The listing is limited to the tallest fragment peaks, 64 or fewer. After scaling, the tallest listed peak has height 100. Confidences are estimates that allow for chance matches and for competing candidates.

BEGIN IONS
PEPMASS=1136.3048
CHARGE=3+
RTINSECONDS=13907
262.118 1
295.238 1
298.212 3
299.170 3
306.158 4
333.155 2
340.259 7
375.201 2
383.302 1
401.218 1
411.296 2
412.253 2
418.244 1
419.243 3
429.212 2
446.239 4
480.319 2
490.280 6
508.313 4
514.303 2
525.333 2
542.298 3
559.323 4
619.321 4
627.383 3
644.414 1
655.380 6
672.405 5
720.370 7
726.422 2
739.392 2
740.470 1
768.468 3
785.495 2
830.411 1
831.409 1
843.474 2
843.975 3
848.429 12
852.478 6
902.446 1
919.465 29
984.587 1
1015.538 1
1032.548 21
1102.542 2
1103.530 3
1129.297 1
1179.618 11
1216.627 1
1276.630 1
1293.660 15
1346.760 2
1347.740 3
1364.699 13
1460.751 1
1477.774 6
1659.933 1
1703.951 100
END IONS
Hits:
- (+43.01)-VQTQHPIRKGLHHKILLANFLAQTEALMR	90%
Theoretical neutral mass: 3405.8932 Da; Explained intensity: 82%; Backbone bonds with an ion: 13 of 28; Source protein: Glucose-6-phosphate isomerase (GPI, P06744); Location: 410-438; Species: Homo sapiens; Measured neutral mass: 3405.893 Da; Stretches of unproven order: V1-K14, M28-R29
Assignments: 306.16 y2 +MR; 419.24 y3 +L; 490.28 y4 +A; 619.32 y5 +E; 720.37 y6 +T; 848.43 y7 +Q; 919.47 y8 +A; 1032.55 y9 +L; 1179.62 y10 +F; 1293.66 y11 +N; 1364.70 y12 +A; 1477.77 y13 +L; 739.39 y13++; 1703.95 b14; 852.48 b14++; 831.41 y7-NH3; 902.45 y8-NH3; 1276.63 y11-NH3; 1460.75 y13-NH3; 830.41 b7-NH3; 843.47 b14-H2O++; 843.98 b14-NH3++; 262.12 int. NF; 298.21 int. LLA; 299.17 int. LAN; 333.16 int. ANF; 340.26 int. ILL; 375.20 int. NFL; 411.30 int. ILLA; 412.25 int. LLAN; 446.24 int. LANF

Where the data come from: This one is from Homo sapiens. Nuclear extracts pulled down with allele-specific DNA baits, dimethyl labelled or label-free, digested; nanoLC-MS/MS on Q Exactive. Nuclear proteome by FASP and strong anion exchange fractionation, 4 h gradient. Conditions of this sample: strain: LoVo. Note that fragmentation was by HCD.